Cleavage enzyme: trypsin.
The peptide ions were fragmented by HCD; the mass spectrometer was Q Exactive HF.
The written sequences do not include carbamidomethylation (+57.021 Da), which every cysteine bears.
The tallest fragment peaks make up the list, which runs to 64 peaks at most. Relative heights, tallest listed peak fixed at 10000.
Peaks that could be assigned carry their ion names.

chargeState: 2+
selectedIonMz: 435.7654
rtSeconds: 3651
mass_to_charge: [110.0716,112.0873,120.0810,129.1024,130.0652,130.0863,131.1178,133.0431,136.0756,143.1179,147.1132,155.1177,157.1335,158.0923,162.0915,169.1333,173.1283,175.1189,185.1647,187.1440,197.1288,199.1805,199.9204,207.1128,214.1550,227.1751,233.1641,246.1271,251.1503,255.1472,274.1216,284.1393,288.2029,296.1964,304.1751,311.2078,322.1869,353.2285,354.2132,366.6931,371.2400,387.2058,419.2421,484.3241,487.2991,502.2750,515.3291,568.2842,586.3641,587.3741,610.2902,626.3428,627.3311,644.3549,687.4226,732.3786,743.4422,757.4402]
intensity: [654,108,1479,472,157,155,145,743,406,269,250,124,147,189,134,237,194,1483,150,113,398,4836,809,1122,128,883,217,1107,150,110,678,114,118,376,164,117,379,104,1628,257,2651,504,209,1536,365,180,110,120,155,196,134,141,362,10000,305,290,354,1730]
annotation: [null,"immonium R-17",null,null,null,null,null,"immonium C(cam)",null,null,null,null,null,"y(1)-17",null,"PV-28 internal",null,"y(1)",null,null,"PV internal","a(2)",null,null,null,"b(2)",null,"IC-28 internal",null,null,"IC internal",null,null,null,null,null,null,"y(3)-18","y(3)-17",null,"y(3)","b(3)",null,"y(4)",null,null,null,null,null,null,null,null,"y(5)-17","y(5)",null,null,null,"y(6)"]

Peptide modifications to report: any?
No modifications to list.

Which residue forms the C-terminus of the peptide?
Arginine, i.e. R.

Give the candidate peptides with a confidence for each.
IICIPVR
Estimated probability: 99%

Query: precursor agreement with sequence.
The m/z should be 435.7651 in theory, so the error is +0.6 ppm.

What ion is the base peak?
The annotation at m/z 644.3549 is y(5), which stands for the last 5 residues (CIPVR), charge 1+.

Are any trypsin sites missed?
No site was missed.

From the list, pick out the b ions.
b2 and b3.